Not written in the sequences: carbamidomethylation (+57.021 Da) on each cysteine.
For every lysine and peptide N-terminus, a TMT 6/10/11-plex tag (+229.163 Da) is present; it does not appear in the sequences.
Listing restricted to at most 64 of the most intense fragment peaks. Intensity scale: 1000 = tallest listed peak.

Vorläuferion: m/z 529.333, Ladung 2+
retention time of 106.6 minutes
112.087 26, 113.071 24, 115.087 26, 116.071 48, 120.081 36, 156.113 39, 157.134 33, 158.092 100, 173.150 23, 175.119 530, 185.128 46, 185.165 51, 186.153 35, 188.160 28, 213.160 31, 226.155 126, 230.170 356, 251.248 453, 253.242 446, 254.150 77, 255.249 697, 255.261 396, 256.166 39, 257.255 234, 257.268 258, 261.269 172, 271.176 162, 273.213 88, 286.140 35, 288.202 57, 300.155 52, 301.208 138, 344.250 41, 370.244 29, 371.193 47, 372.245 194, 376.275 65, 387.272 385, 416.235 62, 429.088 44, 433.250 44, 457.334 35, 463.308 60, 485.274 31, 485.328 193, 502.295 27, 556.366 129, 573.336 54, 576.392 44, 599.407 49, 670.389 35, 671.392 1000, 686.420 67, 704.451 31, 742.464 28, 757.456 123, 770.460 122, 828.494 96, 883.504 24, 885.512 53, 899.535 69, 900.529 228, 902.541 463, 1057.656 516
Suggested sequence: AALADVLR
Confidence: very strong, 99%
Lower-ranked matches: n/a
Mods: only the fixed ones; Monoisotopic mass: 1056.6494 Da; Intensity explained: 50%; Bonds covered: 7 of 7; From protein: Uncharacterized protein (A0A3Q2DHF5); Organism: Cyprinodon variegatus; Precursor neutral mass: 1056.651 Da; Order not shown by the fragments: none
Identified fragments: y1 175.119 | y2 288.202 | y3 387.272 | y4 502.295 | y5 573.336 | y6 686.420 | y7 757.456 | b1 301.208 | b2 372.245 | b3 485.328 | b4 556.366 | b5 671.392 | b6 770.460 | y1-NH3 158.092 | y2-NH3 271.176 | y3-NH3 370.244 | y4-NH3 485.274 | a1 273.213 | a2 344.250 | a3 457.334 | a6 742.464 | precursor 1057.656 | internal ALA 256.166 | internal ADV 286.140 | internal LAD 300.155 | internal ALAD 371.193 | immonium R-NH3 112.087 | tag ion 230.170

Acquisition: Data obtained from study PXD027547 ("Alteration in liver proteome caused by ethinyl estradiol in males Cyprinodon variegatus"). Sample from Cyprinodon variegatus. Recorded for this sample: run type: fraction series; material: liver; sex: male; TMT mix: 5 ethinyl estradiol 100 ng/L pools and 5 solvent control (DMSO) pools; time: 7 days exposure. Protease used: trypsin. Instrument of acquisition: LTQ Orbitrap Elite.